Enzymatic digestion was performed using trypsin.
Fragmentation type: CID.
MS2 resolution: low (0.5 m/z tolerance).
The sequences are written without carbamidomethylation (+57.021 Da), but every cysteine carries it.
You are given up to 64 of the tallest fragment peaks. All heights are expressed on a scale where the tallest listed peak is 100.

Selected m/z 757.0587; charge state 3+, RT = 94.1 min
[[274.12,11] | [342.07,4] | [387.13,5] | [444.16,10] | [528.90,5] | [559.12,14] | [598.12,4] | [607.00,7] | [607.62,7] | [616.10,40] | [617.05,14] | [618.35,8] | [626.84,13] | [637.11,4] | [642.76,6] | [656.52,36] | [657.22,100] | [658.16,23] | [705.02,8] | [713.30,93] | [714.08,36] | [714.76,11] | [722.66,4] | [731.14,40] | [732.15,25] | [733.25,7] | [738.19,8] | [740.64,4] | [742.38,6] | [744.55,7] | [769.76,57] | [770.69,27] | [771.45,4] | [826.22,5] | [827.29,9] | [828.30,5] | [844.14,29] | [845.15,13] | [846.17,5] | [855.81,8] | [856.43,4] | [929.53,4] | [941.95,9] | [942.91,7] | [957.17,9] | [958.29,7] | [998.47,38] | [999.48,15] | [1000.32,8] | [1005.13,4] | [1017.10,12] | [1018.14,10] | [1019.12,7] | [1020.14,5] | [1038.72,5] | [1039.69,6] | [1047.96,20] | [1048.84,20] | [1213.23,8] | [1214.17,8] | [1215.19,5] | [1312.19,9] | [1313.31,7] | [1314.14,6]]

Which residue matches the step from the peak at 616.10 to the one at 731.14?
That is a gap of 115.04, so it matches aspartate (D) (residue mass 115.03).

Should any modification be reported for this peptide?
Yes. On the peptide: oxidation on M1.

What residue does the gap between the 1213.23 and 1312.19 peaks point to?
They sit 98.96 apart, and that matches valine (V) (residue mass 99.07).

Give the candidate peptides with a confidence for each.
* M[Oxidation]PTFFETFPVVLIDGDGIVR, 99%

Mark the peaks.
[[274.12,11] y2 | [342.07,4] n/a | [387.13,5] y3 | [444.16,10] y4 | [528.90,5] y10++ | [559.12,14] y5 | [598.12,4] n/a | [607.00,7] b10++ | [607.62,7] n/a | [616.10,40] y6 | [617.05,14] y6 M+1 | [618.35,8] n/a | [626.84,13] y12++ | [637.11,4] n/a | [642.76,6] n/a | [656.52,36] n/a | [657.22,100] b11++ | [658.16,23] n/a | [705.02,8] n/a | [713.30,93] b12++ | [714.08,36] n/a | [714.76,11] n/a | [722.66,4] n/a | [731.14,40] y7 | [732.15,25] n/a | [733.25,7] n/a | [738.19,8] n/a | [740.64,4] n/a | [742.38,6] n/a | [744.55,7] n/a | [769.76,57] b13++ | [770.69,27] n/a | [771.45,4] n/a | [826.22,5] y8-H2O | [827.29,9] b14++ or y8-NH3 | [828.30,5] n/a | [844.14,29] y8 | [845.15,13] y8 M+1 | [846.17,5] n/a | [855.81,8] b15++ | [856.43,4] n/a | [929.53,4] n/a | [941.95,9] b17++ | [942.91,7] n/a | [957.17,9] y9 | [958.29,7] y9 M+1 | [998.47,38] b18++ | [999.48,15] n/a | [1000.32,8] n/a | [1005.13,4] n/a | [1017.10,12] b8 | [1018.14,10] b8 M+1 | [1019.12,7] n/a | [1020.14,5] n/a | [1038.72,5] n/a | [1039.69,6] n/a | [1047.96,20] b19++ | [1048.84,20] n/a | [1213.23,8] b10 | [1214.17,8] b10 M+1 | [1215.19,5] n/a | [1312.19,9] b11 | [1313.31,7] b11 M+1 | [1314.14,6] n/a]